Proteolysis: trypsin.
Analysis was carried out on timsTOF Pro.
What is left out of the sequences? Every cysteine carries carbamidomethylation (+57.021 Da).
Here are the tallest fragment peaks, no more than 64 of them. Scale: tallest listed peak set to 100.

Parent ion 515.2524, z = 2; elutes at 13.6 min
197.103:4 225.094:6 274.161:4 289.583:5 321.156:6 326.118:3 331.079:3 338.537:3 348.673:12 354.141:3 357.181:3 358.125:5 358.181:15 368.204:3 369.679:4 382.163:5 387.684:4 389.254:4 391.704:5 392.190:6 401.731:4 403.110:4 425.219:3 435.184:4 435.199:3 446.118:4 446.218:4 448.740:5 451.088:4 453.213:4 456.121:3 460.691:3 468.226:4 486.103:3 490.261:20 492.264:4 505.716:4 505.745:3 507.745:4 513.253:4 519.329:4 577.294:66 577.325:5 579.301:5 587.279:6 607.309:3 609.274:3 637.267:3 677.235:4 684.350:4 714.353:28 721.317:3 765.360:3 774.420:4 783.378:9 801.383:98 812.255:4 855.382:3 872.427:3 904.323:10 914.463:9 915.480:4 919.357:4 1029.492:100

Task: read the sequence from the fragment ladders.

With a charge of 2+, the precursor at m/z 515.2524 amounts to 1028.490 Da as a neutral molecule.

y series, C-terminal end first, starting from the mass of water plus a proton (19.018):
y(n) 490.261: +471.243 = an unread stretch
y(n) 577.294: +87.033 = S
y(n) 714.353: +137.059 = H
y(n) 801.383: +87.030 = S
y(n) 914.463: +113.080 = L/I
Interval from the last y ion to the full peptide (MH+): 115.03 = D

The b series is read from the N-terminus and starts from a proton (1.007):
b(n) 453.213: +452.206 = an unread stretch
b(n) 855.382: +402.169 = an unread stretch
Last b ion to whole peptide (MH+, less water): 156.10 = R

b 855.382 plus y 490.261 differs from the neutral mass plus two protons by 315.14 = a gap consistent with E + W

What the steps support is DLSHS[315.14 Da]R; they leave the rest open. Each L may be isoleucine.

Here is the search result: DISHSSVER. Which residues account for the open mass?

315.14 Da is SVE, whose residues add up to 315.143.
Total: 1028.489 Da calculated, 1028.490 Da from the precursor.

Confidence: 99%
Marked peaks: 348.673 = y6-H2O++, 392.190 = y7-H2O++, 435.199 = b4-H2O, 453.213 = b4, 490.261 = y4, 577.294 = y5, 714.353 = y6, 783.378 = y7-H2O, 801.383 = y7, 855.382 = b8, 914.463 = y8, 1029.492 = prec